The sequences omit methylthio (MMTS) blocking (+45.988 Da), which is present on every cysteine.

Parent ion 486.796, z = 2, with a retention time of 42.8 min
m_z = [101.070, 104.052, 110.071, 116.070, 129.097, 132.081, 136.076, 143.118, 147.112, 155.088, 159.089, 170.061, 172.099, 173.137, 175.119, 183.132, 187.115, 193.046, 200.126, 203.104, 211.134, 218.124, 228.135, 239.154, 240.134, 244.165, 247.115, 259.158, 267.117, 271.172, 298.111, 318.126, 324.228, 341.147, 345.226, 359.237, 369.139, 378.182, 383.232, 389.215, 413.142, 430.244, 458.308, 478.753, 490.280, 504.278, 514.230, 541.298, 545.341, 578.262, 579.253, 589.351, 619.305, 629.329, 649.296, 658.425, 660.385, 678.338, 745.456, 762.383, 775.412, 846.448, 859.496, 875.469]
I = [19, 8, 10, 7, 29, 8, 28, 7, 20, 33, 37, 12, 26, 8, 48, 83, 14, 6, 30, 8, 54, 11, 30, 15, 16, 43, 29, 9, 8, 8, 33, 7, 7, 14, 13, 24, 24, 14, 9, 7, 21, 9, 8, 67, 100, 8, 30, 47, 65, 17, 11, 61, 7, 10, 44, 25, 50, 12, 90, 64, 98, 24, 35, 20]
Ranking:
1. LNSLSIGLR: near certain
Modified residues: none | Cleavages seen: 7 of 8 | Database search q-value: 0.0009
Fragment annotation:
- y7+, 745.456
- y5+, 545.341
- y1+, 175.119
- y8+, 859.496
- b2+, 228.135
- y6+, 658.425
- y3+, 345.226
- y4+, 458.308

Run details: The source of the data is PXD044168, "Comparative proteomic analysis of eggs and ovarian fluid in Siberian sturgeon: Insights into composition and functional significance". Species: Acipenser baerii. Digestion: trypsin. Acquisition instrument: Orbitrap Exploris 480.